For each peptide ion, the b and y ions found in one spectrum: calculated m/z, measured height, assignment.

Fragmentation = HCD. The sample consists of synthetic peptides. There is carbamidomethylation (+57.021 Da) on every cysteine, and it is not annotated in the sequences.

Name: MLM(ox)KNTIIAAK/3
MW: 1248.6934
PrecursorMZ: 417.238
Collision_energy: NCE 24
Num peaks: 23
147.113 19 y1
201.639 6 y4^2
218.150 21 y2
245.132 12 b2
258.181 1 y5^2
289.187 28 y3
308.705 1 y6^2
368.180 13 b6^2
392.167 4 b3
402.271 100 y4
424.722 5 b7^2
429.774 4 y8^2
481.264 1 b8^2
503.292 63 y9^2
515.355 15 y5
520.262 3 b4
559.834 61 y10^2
616.403 8 y6
634.305 5 b5
730.446 7 y7
735.353 28 b6
848.437 6 b7
858.541 6 y8

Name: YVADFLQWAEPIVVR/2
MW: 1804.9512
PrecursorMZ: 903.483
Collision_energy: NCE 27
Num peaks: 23
175.119 9 y1
263.139 23 b2
274.187 12 y2
334.176 4 b3
373.256 8 y3
449.203 15 b4
486.340 2 y4
549.309 2 y9^2
583.393 57 y5
596.271 16 b5
709.356 16 b6
712.435 40 y6
783.472 84 y7
837.414 17 b7
969.552 100 y8
1023.493 12 b8
1094.531 7 b9
1097.610 82 y9
1210.694 35 y10
1223.573 7 b10
1357.763 15 y11
1472.790 12 y12
1543.827 17 y13

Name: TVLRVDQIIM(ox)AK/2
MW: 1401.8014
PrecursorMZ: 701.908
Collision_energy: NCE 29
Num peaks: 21
147.113 29 y1
201.123 19 b2
218.150 43 y2
365.185 51 y3
406.735 6 b7^2
463.277 17 b8^2
470.309 7 b4
478.269 20 y4
519.819 15 b9^2
591.353 8 y5
593.337 18 b10^2
601.850 7 y10^2
684.404 58 b6
719.412 25 y6
812.462 36 b7
834.439 8 y7
925.547 100 b8
933.507 6 y8
1038.631 94 b9
1185.666 39 b10
1256.703 26 b11

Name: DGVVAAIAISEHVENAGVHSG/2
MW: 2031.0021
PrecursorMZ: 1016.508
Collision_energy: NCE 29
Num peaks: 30
272.124 62 b3
300.130 57 y3
371.193 30 b4
442.230 43 b5
456.220 11 y5
513.267 100 b6
626.351 33 b7
641.300 18 y7
668.318 7 y13^2
697.388 47 b8
703.837 10 y14^2
760.379 18 y15^2
770.343 19 y8
795.897 15 y16^2
810.472 10 b9
831.416 25 y17^2
869.411 11 y9
880.950 18 y18^2
935.476 21 b19^2
958.995 10 y20^2
978.992 11 b20^2
1006.470 27 y10
1135.513 16 y11
1163.605 8 b12
1222.545 55 y12
1262.674 9 b13
1335.629 25 y13
1391.717 6 b14
1406.666 38 y14
1519.750 9 y15

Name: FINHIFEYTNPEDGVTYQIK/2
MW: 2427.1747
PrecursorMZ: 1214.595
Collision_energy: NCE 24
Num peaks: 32
147.113 4 y1
260.197 12 y2
261.160 3 b2
375.203 4 b3
388.255 22 y3
512.262 43 b4
551.319 19 y4
625.346 100 b5
652.366 23 y5
772.414 29 b6
808.456 70 y7
888.915 4 b15^2
901.457 38 b7
923.483 11 y8
1027.497 24 y17^2
1064.520 27 b8
1084.518 22 y18^2
1085.000 45 b18^2
1141.542 8 b19^2
1149.579 73 y10
1165.568 21 b9
1263.622 43 y11
1279.611 49 b10
1364.669 35 y12
1505.706 5 b12
1527.733 26 y13
1620.733 33 b13
1656.775 18 y14
1776.823 10 b15
1803.844 57 y15
1877.870 7 b16
1916.928 10 y16

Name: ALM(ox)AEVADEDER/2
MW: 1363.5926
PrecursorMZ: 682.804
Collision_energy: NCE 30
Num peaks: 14
175.119 8 y1
185.128 28 b2
304.162 38 y2
332.164 45 b3
403.201 22 b4
532.244 12 b5
548.231 15 y4
590.743 12 y10^2
663.258 28 y5
734.295 94 y6
833.364 73 y7
962.406 53 y8
1033.443 100 y9
1180.479 15 y10